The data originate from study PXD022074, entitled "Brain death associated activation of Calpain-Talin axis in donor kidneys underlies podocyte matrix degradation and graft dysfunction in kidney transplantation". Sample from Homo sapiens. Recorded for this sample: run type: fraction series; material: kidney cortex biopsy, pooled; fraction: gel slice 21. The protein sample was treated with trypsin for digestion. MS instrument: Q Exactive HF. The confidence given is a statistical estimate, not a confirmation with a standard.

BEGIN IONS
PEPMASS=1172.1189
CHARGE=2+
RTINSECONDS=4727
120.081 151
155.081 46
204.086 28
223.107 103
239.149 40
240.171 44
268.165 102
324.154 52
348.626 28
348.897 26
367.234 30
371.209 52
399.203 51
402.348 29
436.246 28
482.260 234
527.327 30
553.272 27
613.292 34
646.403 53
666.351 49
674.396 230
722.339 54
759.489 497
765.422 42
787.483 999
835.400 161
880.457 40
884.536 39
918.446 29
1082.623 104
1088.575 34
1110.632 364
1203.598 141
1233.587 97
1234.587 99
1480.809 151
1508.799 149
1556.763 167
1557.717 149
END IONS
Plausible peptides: {"VRGTLFLPPEPGPFPGIVDMFG": 0.90}
Modifications: none; Formula: C112H167N25O28S; Monoisotopic mass: 2342.2133 Da; Precursor mass error: +4.2 ppm; Explained intensity: 78%; Cleavages seen: 7 of 21; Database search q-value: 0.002
Identified fragments: 120.081 -> imm. F, 155.081 -> int PG, 223.107 -> y2, 239.149 -> b2-NH3, 268.165 -> int PGI, 324.154 -> int PPE, 367.234 -> int PGIV, 399.203 -> int PGPF, 482.260 -> int PGIVD, 527.327 -> b5, 553.272 -> int PGPFPG, 646.403 -> a6, 674.396 -> b6, 759.489 -> a7, 787.483 -> b7, 835.400 -> y8, 884.536 -> b8, 1110.632 -> b10, 1233.587 -> y12, 1234.587 -> y12 isotope, 1508.799 -> b14, 1556.763 -> y15